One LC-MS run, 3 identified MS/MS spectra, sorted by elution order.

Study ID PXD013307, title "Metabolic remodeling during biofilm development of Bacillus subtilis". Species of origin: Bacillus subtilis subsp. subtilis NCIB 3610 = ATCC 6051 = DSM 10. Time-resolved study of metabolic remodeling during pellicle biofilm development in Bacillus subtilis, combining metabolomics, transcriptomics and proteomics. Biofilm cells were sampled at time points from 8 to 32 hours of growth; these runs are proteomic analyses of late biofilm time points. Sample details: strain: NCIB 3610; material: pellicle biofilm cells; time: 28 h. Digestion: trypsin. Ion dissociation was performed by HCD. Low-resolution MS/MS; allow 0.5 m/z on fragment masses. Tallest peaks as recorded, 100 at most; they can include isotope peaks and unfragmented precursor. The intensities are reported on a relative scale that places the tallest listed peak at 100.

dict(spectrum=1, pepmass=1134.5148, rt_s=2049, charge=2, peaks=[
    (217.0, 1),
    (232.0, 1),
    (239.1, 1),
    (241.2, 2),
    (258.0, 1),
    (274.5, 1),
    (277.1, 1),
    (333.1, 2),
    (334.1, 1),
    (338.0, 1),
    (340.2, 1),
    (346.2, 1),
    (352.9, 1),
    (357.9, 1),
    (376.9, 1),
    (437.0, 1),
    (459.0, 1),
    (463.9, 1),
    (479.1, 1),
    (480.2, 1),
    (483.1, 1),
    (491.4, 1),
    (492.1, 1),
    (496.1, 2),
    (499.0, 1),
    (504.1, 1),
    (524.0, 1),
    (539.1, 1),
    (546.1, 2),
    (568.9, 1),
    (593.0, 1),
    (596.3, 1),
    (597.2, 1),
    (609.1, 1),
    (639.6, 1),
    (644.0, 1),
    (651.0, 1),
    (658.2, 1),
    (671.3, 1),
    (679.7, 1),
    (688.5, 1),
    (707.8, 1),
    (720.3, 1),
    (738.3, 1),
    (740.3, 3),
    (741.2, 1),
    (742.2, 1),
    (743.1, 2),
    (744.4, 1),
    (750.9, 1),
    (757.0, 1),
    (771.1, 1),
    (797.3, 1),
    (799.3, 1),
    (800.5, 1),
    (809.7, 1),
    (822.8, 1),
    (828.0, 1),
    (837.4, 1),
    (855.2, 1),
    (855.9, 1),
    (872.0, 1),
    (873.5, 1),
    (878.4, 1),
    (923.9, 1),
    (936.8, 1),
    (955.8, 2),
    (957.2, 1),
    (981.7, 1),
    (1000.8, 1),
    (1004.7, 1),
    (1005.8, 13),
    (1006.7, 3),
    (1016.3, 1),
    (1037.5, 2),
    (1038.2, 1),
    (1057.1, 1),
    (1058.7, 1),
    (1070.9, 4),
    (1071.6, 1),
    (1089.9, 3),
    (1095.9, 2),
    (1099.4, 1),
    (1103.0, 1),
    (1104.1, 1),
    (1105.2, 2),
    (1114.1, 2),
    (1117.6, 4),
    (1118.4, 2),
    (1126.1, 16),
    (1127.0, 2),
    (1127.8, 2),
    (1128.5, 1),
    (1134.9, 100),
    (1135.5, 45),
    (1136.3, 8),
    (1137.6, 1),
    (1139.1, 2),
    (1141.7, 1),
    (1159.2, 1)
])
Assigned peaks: [(232.0, "y2+ +GR"), (333.1, "y3+ +T"), (740.3, "y6+ +PFY"), (1037.5, "y8+ +C(+57.02)H"), (955.8, "y15++"), (1005.8, "y16++ +V"), (357.9, "b3+ +EEV"), (855.2, "b7+"), (479.1, "y4-NH3+"), (241.2, "b2-H2O+"), (340.2, "b3-H2O+"), (596.3, "b5-NH3+"), (837.4, "b7-H2O+"), (741.2, "y6+ M+1")]
Match: EEVRVEIC(+57.02)SEC(+57.02)HPFYTGR [99%]
Chemical formula: C96H146N28O32S2 | Intensity explained: 11% | Organism: Bacillus subtilis | Stretches of unproven order: R4-I7, C8-E10, C11-H12, P13-Y15, G17-R18

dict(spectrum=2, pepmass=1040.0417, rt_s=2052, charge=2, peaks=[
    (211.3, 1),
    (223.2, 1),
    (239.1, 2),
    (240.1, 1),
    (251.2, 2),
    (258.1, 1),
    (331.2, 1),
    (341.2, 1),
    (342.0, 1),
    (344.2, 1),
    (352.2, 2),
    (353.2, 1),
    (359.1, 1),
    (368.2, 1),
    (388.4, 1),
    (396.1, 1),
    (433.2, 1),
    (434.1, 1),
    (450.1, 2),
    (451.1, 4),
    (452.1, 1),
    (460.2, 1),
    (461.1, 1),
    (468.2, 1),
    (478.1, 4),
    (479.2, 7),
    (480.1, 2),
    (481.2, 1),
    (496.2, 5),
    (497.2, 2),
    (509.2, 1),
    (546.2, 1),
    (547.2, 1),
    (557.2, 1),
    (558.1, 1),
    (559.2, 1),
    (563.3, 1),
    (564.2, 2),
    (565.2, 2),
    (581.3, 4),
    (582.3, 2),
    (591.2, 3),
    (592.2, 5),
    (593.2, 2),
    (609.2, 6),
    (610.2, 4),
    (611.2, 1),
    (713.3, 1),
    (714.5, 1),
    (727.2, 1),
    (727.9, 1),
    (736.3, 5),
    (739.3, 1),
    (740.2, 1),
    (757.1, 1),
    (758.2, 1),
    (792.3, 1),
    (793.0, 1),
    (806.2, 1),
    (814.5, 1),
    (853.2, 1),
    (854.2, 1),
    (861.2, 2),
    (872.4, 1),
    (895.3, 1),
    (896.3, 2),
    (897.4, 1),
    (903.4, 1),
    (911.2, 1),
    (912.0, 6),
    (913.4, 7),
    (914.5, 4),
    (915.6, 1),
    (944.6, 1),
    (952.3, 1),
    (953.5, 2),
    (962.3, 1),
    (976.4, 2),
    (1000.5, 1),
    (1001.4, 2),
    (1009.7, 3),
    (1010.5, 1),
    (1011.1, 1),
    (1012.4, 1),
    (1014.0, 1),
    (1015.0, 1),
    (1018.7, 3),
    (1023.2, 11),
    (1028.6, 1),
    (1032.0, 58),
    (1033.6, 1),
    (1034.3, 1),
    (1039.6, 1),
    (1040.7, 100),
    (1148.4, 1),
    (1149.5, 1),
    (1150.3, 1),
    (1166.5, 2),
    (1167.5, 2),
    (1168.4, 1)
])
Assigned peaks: [(913.4, "y8+"), (564.2, "y10++ +VD"), (736.3, "y13++ +PVF"), (496.2, "b4+"), (609.2, "b5+ +L"), (1166.5, "b10+"), (559.2, "y5-NH3+"), (896.3, "y8-NH3+"), (478.1, "b4-H2O+"), (479.2, "b4-NH3+"), (591.2, "b5-H2O+"), (592.2, "b5-NH3+"), (1149.5, "b10-NH3+"), (468.2, "a4+"), (581.3, "a5+"), (1032.0, "p-NH3++"), (480.1, "b4-NH3+ M+1"), (593.2, "b5-NH3+ M+1"), (897.4, "y8-NH3+ M+1"), (914.5, "y8+ M+1")]
Match: QETHLPVFVDVTHSTGRR [99%]
Chemical formula: C90H143N29O28 | Intensity explained: 38% | Organism: Bacillus subtilis | Stretches of unproven order: Q1-H4, P6-F8, V9-D10, V11-R18

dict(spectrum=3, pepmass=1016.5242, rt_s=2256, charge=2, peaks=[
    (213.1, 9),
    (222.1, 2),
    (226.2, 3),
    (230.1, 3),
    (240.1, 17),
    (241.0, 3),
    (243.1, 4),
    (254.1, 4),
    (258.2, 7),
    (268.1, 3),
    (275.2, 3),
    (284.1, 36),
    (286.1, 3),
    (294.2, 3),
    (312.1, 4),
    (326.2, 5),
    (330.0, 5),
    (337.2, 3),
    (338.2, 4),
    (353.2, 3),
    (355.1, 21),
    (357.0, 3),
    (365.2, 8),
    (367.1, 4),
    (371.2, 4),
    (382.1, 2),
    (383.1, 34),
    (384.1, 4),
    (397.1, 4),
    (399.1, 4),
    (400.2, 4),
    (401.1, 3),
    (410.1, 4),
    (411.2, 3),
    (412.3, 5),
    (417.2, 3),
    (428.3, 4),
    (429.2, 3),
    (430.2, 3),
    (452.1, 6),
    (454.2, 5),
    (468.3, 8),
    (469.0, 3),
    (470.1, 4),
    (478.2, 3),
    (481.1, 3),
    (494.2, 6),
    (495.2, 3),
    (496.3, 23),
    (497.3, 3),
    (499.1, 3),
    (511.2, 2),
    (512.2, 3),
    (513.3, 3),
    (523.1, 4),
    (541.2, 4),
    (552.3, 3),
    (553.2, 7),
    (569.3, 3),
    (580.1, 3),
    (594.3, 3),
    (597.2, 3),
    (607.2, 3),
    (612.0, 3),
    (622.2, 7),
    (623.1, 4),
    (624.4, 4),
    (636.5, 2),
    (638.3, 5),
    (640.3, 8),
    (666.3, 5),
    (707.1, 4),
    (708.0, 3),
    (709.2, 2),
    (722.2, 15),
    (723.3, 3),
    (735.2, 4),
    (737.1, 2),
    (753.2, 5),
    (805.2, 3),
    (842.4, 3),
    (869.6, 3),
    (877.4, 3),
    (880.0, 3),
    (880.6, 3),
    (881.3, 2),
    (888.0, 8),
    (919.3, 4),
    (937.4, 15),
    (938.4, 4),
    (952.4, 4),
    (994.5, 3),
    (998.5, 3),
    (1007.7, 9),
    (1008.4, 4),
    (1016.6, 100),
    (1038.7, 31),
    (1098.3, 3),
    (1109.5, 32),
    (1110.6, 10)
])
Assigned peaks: [(496.3, "y4+"), (722.2, "y6+ +PE"), (880.6, "y8+ +GT"), (937.4, "y9+ +G"), (1038.7, "y10+ +T"), (1109.5, "y11+ +A"), (888.0, "y18++"), (258.2, "b2+ +EK"), (355.1, "b3+ +P"), (470.1, "b4+ +D"), (541.2, "b5+ +A"), (640.3, "b6+ +V"), (994.5, "b10+"), (478.2, "y4-H2O+"), (240.1, "b2-H2O+"), (337.2, "b3-H2O+"), (452.1, "b4-H2O+"), (523.1, "b5-H2O+"), (230.1, "a2+"), (1007.7, "p-H2O++"), (497.3, "y4+ M+1"), (723.3, "y6+ M+1"), (938.4, "y9+ M+1"), (1110.6, "y11+ M+1")]
Match: EKPDAVLGLATGGTPEGTYR [99%]
Chemical formula: C88H142N24O31 | Intensity explained: 36% | Organism: Bacillus subtilis | Stretches of unproven order: E1-K2, L7-L9, G13-T14, P15-E16, G17-R20